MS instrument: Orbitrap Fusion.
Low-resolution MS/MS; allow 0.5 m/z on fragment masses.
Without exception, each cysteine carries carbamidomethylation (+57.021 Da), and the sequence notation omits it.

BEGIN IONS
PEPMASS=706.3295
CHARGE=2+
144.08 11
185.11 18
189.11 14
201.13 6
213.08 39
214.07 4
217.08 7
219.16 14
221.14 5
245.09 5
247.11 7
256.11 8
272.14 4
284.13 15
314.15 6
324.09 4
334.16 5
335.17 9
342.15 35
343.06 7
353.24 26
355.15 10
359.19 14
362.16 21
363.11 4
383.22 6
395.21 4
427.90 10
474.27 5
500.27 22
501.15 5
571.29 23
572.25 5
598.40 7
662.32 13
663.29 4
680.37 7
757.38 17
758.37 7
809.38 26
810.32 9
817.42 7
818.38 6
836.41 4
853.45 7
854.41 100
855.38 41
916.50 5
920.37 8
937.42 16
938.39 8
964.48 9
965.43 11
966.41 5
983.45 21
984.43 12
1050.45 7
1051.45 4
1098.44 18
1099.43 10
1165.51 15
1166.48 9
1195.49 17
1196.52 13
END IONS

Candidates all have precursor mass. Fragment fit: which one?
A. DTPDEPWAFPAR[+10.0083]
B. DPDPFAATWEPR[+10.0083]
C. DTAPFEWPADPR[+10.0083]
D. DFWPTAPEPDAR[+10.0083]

Option A. Matches (b and y ions) = 14 for A, 3 for B, 4 for C and 3 for D.

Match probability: 99%
Annotated peaks: 854.41 y_7; 855.38 y_7 13C; 353.24 y_3; 571.29 y_5; 500.27 y_4; 983.45 y_8; 185.11 y_1; 1098.44 y_9; 1195.49 y_10; 757.38 y_6; 189.11 a_2; 1196.52 y_10 13C; 984.43 y_8 13C; 965.43 y_8-H2O; 427.90 y_7^2; 1099.43 y_9 13C; 335.17 y_3-H2O; 256.11 y_2; 758.37 y_6 13C; 598.40 y_10^2; 217.08 b_2; 314.15 b_3; 572.25 y_5 13C; 501.15 y_4 13C; 836.41 y_7-H2O